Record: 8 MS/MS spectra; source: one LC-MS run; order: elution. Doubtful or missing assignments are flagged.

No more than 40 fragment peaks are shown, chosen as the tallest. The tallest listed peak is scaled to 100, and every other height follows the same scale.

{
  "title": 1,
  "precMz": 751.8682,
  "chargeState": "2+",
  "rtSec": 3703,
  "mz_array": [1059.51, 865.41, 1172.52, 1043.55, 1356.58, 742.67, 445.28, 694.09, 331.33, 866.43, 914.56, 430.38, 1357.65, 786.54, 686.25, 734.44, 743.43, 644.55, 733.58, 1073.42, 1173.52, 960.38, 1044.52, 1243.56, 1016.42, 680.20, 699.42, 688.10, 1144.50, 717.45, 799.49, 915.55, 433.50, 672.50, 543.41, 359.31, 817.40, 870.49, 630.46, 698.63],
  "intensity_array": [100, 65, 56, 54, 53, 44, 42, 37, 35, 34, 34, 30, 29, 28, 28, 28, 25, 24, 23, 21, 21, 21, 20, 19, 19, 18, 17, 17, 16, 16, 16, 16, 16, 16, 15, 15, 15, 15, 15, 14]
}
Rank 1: no confident match

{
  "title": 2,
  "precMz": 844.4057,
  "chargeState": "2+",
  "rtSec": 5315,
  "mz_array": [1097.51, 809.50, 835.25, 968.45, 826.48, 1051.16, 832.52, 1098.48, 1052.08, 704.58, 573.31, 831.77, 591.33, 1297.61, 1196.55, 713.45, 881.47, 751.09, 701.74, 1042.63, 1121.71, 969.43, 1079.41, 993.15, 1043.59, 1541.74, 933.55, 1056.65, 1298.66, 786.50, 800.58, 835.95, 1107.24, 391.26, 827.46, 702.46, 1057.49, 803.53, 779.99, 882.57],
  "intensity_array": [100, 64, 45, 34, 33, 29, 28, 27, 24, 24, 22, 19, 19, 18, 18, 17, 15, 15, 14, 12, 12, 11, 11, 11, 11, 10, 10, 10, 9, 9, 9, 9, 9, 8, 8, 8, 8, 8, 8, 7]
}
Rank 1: VYQTVESD(me)TEEFVK, 40%; or VYQTVESDTEE(me)FVK, 25%; or VYQTVESDTE(me)EFVK, 25%
The doubt is over which residue is modified.
Annotation, taking the likeliest candidate:
y7 881.47
y8 968.45
y9 1097.51
y10 1196.55
y11 1297.61
y12++ 713.45
b3 391.26
b5 591.33
b13 1541.74
y9-H2O 1079.41
y12-H2O++ 704.58
b5-H2O 573.31
b6-H2O 702.46
p-H2O++ 835.25
y7 iso1 882.57
y8 iso1 969.43
y9 iso1 1098.48
y11 iso1 1298.66

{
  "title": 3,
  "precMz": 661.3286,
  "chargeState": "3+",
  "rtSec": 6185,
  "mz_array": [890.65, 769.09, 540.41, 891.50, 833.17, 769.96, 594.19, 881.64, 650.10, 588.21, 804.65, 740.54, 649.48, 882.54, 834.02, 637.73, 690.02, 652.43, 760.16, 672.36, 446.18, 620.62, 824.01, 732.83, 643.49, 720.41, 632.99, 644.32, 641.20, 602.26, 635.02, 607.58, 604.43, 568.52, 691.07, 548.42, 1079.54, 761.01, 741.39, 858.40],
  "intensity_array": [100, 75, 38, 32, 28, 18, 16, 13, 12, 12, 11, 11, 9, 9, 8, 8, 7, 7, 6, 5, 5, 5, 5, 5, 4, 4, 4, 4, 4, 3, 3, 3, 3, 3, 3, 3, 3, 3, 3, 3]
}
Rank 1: not identified

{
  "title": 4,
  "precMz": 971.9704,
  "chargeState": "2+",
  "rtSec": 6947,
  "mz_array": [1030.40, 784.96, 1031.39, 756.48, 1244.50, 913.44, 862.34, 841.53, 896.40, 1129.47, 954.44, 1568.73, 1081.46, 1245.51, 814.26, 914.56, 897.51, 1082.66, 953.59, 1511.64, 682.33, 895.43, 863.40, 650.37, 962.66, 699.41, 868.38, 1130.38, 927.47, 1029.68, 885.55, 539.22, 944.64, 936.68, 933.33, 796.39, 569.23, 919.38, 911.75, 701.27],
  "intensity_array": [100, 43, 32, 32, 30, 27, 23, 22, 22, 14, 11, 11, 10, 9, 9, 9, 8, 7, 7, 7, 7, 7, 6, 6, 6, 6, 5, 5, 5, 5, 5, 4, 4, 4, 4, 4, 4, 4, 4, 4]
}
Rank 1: (cam)-GFIGPGIDVPAPDMGTGER, 55%
Annotation:
y6 650.37
y8 862.34
y9 933.33
y10 1030.40
y11 1129.47
y12 1244.50
y15 1511.64
y15++ 756.48
y16 1568.73
y16++ 784.96
y17++ 841.53
b7 699.41
b8 814.26
b9 913.44
b11 1081.46
b6-NH3 569.23
b7-NH3 682.33
b8-H2O 796.39
b9-H2O 895.43
b9-NH3 896.40
y8 iso1 863.40
b9-NH3 iso1 897.51
b9 iso1 914.56
y10 iso1 1031.39
b11 iso1 1082.66
y11 iso1 1130.38
y12 iso1 1245.51

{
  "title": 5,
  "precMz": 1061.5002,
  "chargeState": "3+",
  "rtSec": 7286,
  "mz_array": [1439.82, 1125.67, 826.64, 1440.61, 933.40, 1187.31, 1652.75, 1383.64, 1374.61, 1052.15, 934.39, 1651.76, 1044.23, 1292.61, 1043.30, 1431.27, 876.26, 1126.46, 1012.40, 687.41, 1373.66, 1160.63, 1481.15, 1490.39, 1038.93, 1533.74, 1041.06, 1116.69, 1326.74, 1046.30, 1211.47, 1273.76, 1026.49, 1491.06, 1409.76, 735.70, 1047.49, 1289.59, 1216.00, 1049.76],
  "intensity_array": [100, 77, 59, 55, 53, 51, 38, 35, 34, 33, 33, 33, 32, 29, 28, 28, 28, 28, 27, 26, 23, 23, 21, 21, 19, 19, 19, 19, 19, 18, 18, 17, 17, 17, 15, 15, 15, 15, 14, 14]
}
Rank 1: none found

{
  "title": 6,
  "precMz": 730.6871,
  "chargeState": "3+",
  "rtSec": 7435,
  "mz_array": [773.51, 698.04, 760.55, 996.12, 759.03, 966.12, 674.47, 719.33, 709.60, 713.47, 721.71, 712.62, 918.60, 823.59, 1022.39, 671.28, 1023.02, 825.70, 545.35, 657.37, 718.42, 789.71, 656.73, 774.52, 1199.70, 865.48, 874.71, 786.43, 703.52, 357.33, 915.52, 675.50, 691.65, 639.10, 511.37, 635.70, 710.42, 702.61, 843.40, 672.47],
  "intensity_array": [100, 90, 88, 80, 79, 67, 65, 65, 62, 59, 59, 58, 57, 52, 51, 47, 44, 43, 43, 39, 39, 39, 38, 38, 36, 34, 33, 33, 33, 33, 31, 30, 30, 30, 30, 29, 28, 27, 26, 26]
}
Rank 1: IDDVDLDQTDC(pam)IVEGEVLK, 35%
Annotation:
y5 545.35
y6 674.47
y7 773.51
y11++ 639.10
y12++ 702.61
y13++ 760.55
y15++ 874.71
b6 671.28
b7 786.43
b12++ 709.60
b13++ 759.03
b14++ 823.59
b17++ 966.12
b18++ 1022.39
b6 iso1 672.47
y6 iso1 675.50
y7 iso1 774.52

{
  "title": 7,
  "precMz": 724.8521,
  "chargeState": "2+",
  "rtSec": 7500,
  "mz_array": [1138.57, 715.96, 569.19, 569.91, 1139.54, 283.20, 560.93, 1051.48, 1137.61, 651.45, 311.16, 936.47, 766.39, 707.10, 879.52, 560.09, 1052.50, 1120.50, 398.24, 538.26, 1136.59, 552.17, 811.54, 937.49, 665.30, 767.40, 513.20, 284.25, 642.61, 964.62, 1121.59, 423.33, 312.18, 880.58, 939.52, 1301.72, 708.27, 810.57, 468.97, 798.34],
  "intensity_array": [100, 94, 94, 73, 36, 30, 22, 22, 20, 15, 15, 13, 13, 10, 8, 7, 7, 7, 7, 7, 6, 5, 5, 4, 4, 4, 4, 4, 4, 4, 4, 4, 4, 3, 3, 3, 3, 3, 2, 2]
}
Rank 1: FYSN(deam)GIDLDYLK, 98%
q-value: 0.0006
Annotation:
y3 423.33
y4 538.26
y6 766.39
y7 879.52
y8 936.47
y8++ 468.97
y9 1051.48
y10 1138.57
y10++ 569.91
y11 1301.72
b2 311.16
b3 398.24
b4 513.20
b7 798.34
y10-H2O 1120.50
y10-H2O++ 560.93
b5-H2O 552.17
b6-H2O 665.30
a2 283.20
y5 or y11++ 651.45
p-H2O++ 715.96
y6 iso1 767.40
y7 iso1 880.58
y8 iso1 937.49
y9 iso1 1052.50
y10 iso1 1139.54

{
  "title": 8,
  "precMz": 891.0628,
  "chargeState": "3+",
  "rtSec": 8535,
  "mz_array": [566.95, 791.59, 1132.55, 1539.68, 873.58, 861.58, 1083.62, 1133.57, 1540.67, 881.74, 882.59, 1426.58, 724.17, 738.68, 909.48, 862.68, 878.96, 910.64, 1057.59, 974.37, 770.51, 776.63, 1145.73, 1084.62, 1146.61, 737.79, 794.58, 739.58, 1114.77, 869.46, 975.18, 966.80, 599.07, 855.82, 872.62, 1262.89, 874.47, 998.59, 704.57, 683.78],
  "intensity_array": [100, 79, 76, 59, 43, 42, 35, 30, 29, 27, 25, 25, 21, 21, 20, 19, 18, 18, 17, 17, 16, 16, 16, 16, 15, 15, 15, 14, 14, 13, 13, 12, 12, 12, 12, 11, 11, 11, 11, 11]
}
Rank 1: ALFDYNPEDDDMIPC(pam)PQAGVSFR, 40%
Annotation:
y10 1132.55
y10++ 566.95
y17++ 974.37
b12 1426.58
b13 1539.68
b13++ 770.51
y8 or y15++ 861.58
y10 iso1 1133.57
b13 iso1 1540.67

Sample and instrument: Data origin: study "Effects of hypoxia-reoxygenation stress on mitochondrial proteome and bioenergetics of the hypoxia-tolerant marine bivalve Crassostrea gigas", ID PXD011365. The sample originates from Magallana gigas. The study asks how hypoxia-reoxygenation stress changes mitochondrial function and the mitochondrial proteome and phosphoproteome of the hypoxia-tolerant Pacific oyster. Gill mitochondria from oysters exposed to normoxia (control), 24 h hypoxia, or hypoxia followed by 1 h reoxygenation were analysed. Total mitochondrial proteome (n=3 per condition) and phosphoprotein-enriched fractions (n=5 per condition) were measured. Digested with trypsin. MS/MS fragmentation: CID. Low-resolution MS/MS; allow 0.5 m/z on fragment masses.